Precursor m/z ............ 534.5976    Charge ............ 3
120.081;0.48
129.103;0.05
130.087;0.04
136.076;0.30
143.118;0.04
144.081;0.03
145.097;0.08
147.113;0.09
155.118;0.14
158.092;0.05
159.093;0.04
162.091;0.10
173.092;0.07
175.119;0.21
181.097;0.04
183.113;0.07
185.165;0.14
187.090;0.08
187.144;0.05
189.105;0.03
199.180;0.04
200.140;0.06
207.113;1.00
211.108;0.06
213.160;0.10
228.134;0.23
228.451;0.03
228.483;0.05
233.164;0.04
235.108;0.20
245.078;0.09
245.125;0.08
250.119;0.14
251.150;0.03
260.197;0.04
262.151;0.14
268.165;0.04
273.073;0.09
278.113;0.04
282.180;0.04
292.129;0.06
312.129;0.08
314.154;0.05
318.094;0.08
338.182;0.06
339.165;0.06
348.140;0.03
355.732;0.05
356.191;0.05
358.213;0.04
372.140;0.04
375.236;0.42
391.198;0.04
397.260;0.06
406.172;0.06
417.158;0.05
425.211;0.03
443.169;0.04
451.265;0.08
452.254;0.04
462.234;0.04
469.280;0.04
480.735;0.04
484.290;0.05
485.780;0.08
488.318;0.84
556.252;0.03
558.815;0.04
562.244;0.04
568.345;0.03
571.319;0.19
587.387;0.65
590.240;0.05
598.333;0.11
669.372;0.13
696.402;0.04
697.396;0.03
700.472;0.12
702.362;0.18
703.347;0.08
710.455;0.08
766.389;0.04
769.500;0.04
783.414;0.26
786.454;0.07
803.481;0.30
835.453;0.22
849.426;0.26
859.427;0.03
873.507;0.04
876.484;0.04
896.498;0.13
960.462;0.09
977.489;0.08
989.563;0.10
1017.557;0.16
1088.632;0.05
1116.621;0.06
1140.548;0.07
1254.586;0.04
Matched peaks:
147.113: y(1) +K
260.197: y(2) +I
397.260: y(3) +H
484.290: y(4) +S
571.319: y(5) +S
702.362: y(6) +M
849.426: y(7) +F
977.489: y(8) +Q
1140.548: y(9) +Y
1254.586: y(10) +N
235.108: b(2) +SF
462.234: b(4) +IN
129.103: y(1)-H2O
130.087: y(1)-NH3
960.462: y(8)-NH3
480.735: y(8)-NH3(2+)
207.113: a(2)
312.129: SSH internal
391.198: INY internal
406.172: NYQ internal
425.211: SSHI internal
443.169: MSSH internal
120.081: imm(F)
136.076: imm(Y)
Likeliest peptide: SFINYQFMSSHIK (0.99)
Mass error: +0.1 ppm | From protein: Transcriptional regulator Kaiso (ZBTB33, Q86T24) | Protein positions: 558-570 | Order not fixed by the main ion series: S1-F2
Probable second peptide in the scan: ATLNAFLYR, 2+, precursor 534.80. Ions: b(2) 173.092, y(1) 175.119, y(2) 338.182, y(3) 451.265, y(4) 598.333, y(5) 669.372, y(6) 783.414, y(7) 896.498

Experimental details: The sample is from Homo sapiens. Conditions of this sample: strain: HEK-293T; material: nuclear extract; extract: mNeonGreen-Trap immunoprecipitation. Peptides were generated by digestion with trypsin. The spectra come from Orbitrap Exploris 480, and fragmentation was by HCD.